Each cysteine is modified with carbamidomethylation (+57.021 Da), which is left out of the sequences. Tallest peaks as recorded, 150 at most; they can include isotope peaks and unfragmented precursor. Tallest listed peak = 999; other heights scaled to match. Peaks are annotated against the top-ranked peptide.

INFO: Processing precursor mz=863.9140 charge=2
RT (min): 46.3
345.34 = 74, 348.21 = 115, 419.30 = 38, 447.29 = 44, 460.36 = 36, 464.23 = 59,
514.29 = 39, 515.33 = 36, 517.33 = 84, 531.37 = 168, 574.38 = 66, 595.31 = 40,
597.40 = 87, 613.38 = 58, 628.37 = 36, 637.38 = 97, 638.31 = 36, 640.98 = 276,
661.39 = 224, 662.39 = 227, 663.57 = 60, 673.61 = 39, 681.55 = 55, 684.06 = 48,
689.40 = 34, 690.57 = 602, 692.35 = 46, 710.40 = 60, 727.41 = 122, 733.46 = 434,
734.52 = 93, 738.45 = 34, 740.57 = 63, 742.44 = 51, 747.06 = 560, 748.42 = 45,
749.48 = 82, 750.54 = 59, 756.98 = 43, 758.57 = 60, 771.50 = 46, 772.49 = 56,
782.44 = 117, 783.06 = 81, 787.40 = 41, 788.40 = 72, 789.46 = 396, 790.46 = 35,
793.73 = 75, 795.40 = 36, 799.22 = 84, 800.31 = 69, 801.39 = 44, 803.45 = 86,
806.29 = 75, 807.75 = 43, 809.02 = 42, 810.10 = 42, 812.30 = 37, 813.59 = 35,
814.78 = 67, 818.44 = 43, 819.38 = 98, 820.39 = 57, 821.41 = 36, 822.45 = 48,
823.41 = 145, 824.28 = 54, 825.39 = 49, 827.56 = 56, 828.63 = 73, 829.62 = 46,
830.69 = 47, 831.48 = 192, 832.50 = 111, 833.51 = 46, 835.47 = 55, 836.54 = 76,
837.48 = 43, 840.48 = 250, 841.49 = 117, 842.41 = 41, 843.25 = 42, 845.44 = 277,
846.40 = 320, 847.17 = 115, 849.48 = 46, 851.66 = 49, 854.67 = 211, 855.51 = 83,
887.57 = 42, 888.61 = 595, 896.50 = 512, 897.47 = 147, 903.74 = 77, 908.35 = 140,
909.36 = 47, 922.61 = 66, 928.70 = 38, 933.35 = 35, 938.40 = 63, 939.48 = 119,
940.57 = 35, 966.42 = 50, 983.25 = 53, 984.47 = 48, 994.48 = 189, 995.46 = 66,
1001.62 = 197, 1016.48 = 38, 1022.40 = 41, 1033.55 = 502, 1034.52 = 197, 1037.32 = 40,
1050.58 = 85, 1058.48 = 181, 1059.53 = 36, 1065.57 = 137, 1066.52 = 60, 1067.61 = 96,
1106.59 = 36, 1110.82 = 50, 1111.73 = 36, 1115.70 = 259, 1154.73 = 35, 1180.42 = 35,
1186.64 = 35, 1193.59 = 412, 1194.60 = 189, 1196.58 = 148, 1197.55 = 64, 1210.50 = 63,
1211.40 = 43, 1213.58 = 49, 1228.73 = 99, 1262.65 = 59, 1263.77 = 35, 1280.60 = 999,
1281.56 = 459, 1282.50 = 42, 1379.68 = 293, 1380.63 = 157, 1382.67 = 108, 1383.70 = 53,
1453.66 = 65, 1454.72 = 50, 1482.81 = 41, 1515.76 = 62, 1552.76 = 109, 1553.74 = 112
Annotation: 345.34: y3, 348.21: b3, 419.30: a4, 447.29: b4, 514.29: y4-17, 517.33: y8^2 or b5-17, 531.37: y4, 597.40: y9^2, 640.98: y10^2, 662.39: y5, 663.57: y5 isotope, 690.57: y11^2, 727.41: b12^2, 733.46: y6, 734.52: y6 isotope, 747.06: y12^2, 782.44: y13^2, 803.45: a7, 831.48: b7, 832.50: b7 isotope, 896.50: y7, 897.47: y7 isotope, 994.48: b8, 995.46: b8 isotope, 1016.48: y8-17, 1033.55: y8, 1034.52: y8 isotope, 1065.57: b9, 1066.52: b9 isotope, 1193.59: y9, 1194.60: y9 isotope, 1196.58: b10, 1197.55: b10 isotope, 1262.65: y10-18, 1263.77: y10-18 isotope, 1280.60: y10, 1281.56: y10 isotope, 1379.68: y11, 1380.63: y11 isotope, 1382.67: b11, 1383.70: b11 isotope, 1453.66: b12, 1454.72: b12 isotope, 1552.76: b13, 1553.74: b13 isotope
Candidate peptides:
- YAIVSCHYAMWAVR, confident
Elemental formula: C79H115N21O19S2
Theoretical neutral mass: 1725.8120 Da
Precursor error: +0.9 ppm
Share of listed intensity explained: 51%
Cleavages seen: 13 of 13
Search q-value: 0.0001

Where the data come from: The specimen is from Chlamydomonas reinhardtii. The sample: run type: fraction series; material: whole cells; fraction: 50. Protease: trypsin. Fragmented using CID. Fragment m/z values are accurate only to about 0.5.